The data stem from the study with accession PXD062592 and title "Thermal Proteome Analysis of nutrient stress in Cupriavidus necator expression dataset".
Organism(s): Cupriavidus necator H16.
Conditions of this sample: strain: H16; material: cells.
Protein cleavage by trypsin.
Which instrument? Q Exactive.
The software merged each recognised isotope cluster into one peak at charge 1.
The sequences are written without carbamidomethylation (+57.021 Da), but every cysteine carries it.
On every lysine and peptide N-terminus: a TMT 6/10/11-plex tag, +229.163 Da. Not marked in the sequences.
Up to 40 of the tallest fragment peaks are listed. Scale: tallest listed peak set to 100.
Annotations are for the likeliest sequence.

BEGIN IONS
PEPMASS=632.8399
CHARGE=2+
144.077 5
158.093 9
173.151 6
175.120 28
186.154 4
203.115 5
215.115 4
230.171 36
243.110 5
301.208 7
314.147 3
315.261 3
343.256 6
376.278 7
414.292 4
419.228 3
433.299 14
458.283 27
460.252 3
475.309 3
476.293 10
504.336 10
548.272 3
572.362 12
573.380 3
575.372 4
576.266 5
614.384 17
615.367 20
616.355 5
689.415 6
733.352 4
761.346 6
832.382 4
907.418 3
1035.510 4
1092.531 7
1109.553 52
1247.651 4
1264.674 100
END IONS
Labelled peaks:
376.278,y1 +K
433.299,y2 +G
504.336,y3 +A
689.415,y5 +GQ
576.266,b3 +GCE
761.346,b5 +GQ
832.382,b6 +A
614.384,y4-18
615.367,y4-17
419.228,a2
548.272,a3
733.352,a5
1264.674,parent
230.171,intact tag
Sequence: GCEGQAGK
Match confidence: 0.98
Mods: only the fixed ones; Monoisotopic mass: 1263.6647 Da; Intensity explained: 51%; Bond coverage: 4 of 7; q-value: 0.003; From protein: Fructose-1,6-bisphosphate aldolase (fba, Q0KE54); Taxon: Cupriavidus necator; Neutral mass: 1263.665 Da; Cleavage: one end was not made by the enzyme; Order not shown by the fragments: G1-E3, G4-Q5